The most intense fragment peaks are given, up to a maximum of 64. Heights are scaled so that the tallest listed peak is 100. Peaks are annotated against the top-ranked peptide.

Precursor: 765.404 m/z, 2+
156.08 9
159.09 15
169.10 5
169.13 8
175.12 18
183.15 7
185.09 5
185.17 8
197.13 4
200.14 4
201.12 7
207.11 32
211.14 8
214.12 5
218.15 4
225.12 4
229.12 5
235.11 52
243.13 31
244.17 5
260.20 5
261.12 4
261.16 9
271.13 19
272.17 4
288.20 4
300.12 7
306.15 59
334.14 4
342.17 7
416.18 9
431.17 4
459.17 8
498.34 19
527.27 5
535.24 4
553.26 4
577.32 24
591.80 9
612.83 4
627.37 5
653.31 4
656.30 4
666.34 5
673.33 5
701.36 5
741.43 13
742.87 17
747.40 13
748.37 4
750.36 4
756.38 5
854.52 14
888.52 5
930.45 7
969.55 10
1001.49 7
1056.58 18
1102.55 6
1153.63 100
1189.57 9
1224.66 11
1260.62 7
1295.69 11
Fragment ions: 175.12 y1 +R, 288.20 y2 +L, 498.34 y4 +PI, 627.37 y5 +E, 741.43 y6 +N, 854.52 y7 +L, 969.55 y8 +D, 1056.58 y9 +S, 1153.63 y10 +P, 577.32 y10++, 1224.66 y11 +A, 612.83 y11++, 1295.69 y12 +A, 235.11 b2 +AY, 306.15 b3 +A, 207.11 a2, 169.10 internal-AP, 183.15 internal-PI-CO, 185.09 internal-PS, 201.12 internal-DL-CO, 211.14 internal-PI, 229.12 internal-DL, 300.12 internal-PSD
Rank 1: AYAAPSDLNEPILR
ID confidence: 99%
Modifications: none; Elemental formula: C68H108N18O22; Monoisotopic mass: 1528.7886 Da; Bond coverage: 11 of 13; Neutral mass: 1528.793 Da; Cleavage: one end was not made by the enzyme

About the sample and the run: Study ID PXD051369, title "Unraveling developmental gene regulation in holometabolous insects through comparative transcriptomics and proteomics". The biological source of the sample is Bombyx mori. The sample: material: whole animal; time: pupa, day 3 post-pupation; stage: pupa. Peptides were generated by digestion with trypsin. Acquisition: HCD on Orbitrap Exploris 480.